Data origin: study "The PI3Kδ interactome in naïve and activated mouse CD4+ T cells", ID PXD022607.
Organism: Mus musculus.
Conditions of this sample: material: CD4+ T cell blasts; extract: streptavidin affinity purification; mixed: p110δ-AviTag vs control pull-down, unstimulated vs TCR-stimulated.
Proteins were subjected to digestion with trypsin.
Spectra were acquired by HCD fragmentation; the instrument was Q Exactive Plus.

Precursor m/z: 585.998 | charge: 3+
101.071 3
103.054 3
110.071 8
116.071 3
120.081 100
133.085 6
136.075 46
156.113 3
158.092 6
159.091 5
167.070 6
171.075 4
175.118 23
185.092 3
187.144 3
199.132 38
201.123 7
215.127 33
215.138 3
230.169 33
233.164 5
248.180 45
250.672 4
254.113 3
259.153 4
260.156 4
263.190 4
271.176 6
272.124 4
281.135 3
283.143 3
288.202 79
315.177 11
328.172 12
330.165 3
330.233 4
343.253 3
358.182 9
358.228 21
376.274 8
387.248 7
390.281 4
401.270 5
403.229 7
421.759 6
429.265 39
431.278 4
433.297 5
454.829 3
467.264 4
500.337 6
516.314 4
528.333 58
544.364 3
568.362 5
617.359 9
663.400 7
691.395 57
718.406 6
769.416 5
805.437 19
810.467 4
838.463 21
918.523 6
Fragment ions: y1 (175.118); y2 (288.202); y3 (403.229); y4 (516.314); y5 (617.359); y6 (718.406); y7 (805.437); y8 (918.523); b1 (358.228); b2 (429.265); b3 (528.333); b4 (691.395); b5 (838.463); y1-NH3 (158.092); y2-NH3 (271.176); a1 (330.233); a2 (401.270); a3 (500.337); a4 (663.400); a5 (810.467); int TL-CO (187.144); int LS (201.123); int TL (215.138); int TLD (330.165); imm Q (101.071); imm F (120.081); imm Y (136.075); whole tag (230.169)
Sequence: [TMT6plex]-QAVYFLSTTLDLR
Assignment confidence: 0.99
Other candidates: none
Molecular formula: C78[13C]4H131N18[15N]O23
Explained intensity: 67%
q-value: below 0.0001
Neutral mass: 1754.972 Da
Order not shown by the fragments: none